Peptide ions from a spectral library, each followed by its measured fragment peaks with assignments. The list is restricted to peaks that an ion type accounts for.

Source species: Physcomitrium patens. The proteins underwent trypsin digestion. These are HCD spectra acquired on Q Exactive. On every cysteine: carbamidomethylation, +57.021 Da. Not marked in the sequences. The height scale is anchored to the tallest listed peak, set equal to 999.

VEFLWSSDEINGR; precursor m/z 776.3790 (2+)
120.081	843	F immonium
159.092	286	W immonium
175.121	141	y1
201.124	464	a2
229.118	999	b2
277.119	148	internal EF
376.186	793	b3
459.268	170	y4
588.303	256	y5
703.339	157	y6
790.372	220	y7
877.406	959	y8
1063.488	935	y9
1176.571	222	y10
1323.607	193	y11
Assignment confidence: 0.99

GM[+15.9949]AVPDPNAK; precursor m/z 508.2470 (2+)
129.102	206	y1-H2O
141.066	112	b2-CH4SO
147.113	207	y1
205.065	999	b2
276.102	933	b3
283.140	135	internal PNA
429.249	796	y4
495.219	142	internal PDPNA
641.329	719	y6
811.442	139	y8
Assignment confidence: 0.99

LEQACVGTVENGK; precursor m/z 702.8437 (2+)
101.072	520	Q immonium
204.134	447	y2
243.132	701	b2
318.179	537	y3
371.194	769	b3
447.219	488	y4
546.288	415	y5
572.776	999	y11-H2O++
963.444	459	y9
Assignment confidence: 0.99

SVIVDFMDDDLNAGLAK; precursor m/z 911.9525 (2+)
120.081	124	F immonium
129.103	202	y1-H2O
147.113	179	y1
159.112	399	a2
187.108	999	b2
300.192	887	b3
328.187	314	internal IVD
388.255	208	y4
459.292	182	y5
514.286	174	b5
573.335	170	y6
686.420	189	y7
1031.490	398	y10
1162.537	349	y11
1424.631	583	y13
Assignment confidence: 0.99